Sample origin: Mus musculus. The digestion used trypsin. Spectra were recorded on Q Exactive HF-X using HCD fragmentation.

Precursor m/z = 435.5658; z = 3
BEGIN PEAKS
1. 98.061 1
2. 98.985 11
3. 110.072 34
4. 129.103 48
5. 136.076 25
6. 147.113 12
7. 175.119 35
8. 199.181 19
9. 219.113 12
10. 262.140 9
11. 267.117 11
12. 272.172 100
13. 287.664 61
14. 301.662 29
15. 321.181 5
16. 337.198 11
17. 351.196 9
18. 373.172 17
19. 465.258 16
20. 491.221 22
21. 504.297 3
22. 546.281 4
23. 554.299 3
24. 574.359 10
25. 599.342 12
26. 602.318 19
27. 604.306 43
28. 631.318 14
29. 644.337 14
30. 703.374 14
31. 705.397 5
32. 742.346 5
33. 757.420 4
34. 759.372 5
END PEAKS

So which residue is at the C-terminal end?
Arginine, symbol R.

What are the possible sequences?
GRPPGHVLSNDR
ID confidence: 0.99
Lower-ranked matches: none

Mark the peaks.
604.306 -> y5, 175.119 -> y1, 110.072 -> imm H, 301.662 -> b6++, 491.221 -> y4, 602.318 -> b6, 465.258 -> b5, 703.374 -> y6, 351.196 -> b7++, 546.281 -> y10++, 504.297 -> int PGHVL

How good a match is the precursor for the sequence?
Since the calculated m/z is 435.5655, the error works out to +0.8 ppm.

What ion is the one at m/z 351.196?
The peak at m/z 351.196 is the ion b7++, which here means the first 7 residues (GRPPGHV), charge 2+.

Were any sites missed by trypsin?
No.

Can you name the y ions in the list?
y1, y4, y5, y6 and y10.